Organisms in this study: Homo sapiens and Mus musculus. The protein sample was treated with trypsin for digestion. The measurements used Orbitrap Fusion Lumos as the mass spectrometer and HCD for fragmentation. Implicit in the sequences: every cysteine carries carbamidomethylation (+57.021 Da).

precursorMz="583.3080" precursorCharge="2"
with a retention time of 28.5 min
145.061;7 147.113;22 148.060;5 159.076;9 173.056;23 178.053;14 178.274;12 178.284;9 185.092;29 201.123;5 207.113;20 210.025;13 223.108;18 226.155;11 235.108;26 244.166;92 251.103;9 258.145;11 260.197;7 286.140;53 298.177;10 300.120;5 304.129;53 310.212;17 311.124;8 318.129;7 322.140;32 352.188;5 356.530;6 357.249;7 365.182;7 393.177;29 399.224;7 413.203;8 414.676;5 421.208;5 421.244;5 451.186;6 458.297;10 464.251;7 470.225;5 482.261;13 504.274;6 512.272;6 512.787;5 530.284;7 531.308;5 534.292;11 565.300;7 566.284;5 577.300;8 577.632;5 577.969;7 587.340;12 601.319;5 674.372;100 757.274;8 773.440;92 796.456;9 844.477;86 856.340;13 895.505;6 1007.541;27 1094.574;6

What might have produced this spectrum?
ASYAVSETIPK (0.99)

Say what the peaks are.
{"y1": 147.113, "y2": 244.166, "y3": 357.249, "y4": 458.297, "y5": 587.340, "y6": 674.372, "y7": 773.440, "y8": 844.477, "y9": 1007.541, "y9++": 504.274, "y10": 1094.574, "b2": 159.076, "b3": 322.140, "b4": 393.177, "y2-H2O": 226.155, "b3-H2O": 304.129, "a4": 365.182, "int. YA-CO": 207.113, "int. SY-CO": 223.108, "int. YA": 235.108, "int. SY": 251.103, "int. AVS": 258.145, "int. SET-H2O": 300.120, "int. SET": 318.129, "int. SYAV": 421.208}

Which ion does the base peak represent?
The peak at m/z 674.372 comes from y6, that is, the last 6 residues (SETIPK), charge 1+.

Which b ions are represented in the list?
b2, b3 and b4.